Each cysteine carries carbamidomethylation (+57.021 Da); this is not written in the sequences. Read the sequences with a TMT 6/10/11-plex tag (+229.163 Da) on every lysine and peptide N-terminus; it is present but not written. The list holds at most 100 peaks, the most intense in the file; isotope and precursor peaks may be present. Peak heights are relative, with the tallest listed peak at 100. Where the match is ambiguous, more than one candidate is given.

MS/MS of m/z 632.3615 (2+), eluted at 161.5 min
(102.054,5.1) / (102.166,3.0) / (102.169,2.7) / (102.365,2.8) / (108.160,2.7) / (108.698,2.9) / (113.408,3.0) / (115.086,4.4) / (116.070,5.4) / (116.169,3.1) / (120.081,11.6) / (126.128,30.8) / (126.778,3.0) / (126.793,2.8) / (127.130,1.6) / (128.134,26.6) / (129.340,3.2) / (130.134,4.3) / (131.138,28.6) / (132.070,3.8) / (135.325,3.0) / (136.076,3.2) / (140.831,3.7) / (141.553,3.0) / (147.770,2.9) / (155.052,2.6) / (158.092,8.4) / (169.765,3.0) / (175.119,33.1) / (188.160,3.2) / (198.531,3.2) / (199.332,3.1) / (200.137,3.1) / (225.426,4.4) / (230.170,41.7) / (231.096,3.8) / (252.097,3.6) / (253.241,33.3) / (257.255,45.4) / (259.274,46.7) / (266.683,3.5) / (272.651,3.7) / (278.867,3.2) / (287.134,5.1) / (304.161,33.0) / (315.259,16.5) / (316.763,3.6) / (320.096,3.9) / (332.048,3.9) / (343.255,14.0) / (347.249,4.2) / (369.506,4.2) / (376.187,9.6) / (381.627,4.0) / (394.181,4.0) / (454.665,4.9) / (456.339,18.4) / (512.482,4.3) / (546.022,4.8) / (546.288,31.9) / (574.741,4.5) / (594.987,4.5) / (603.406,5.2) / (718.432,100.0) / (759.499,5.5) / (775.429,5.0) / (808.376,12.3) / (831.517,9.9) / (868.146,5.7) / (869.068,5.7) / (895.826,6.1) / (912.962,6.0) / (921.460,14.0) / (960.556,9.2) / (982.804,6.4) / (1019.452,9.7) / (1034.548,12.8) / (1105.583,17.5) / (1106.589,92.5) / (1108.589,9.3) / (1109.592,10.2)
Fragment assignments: 175.119 y(1); 304.161 y(2); 546.288 y(4); 808.376 y(6); 921.460 y(7); 343.255 b(1); 456.339 b(2); 603.406 b(3); 718.432 b(4); 831.517 b(5); 960.556 b(6); 158.092 y(1)-NH3; 287.134 y(2)-NH3; 315.259 a(1); 376.187 internal LFD; 102.054 imm(E); 120.081 imm(F); 230.170 intact tag; 126.128 reporter; 127.130 reporter; 128.134 reporter; 130.134 reporter; 131.138 reporter
Rank 1: LLFDIEER
Confidence in the match: 99%
Matched intensity: 50%
Backbone bonds with an ion: 7 of 7
Organism: Mytilus galloprovincialis

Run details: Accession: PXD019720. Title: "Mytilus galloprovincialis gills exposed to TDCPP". Sampled organism(s): Mytilus galloprovincialis. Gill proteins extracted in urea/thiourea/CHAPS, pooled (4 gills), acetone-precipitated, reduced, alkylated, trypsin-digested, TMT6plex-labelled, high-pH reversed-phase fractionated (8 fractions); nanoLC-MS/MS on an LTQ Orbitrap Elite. Sample conditions: run type: fraction series; material: gills; mixed conditions: control, solvent control (acetone) and TDCPP 10 µg/L at 7 and 28 days; extract: high pH reversed-phase peptide fraction; fraction: fraction 4. Enzymatic digestion was performed using trypsin. The instrument was LTQ Orbitrap Elite.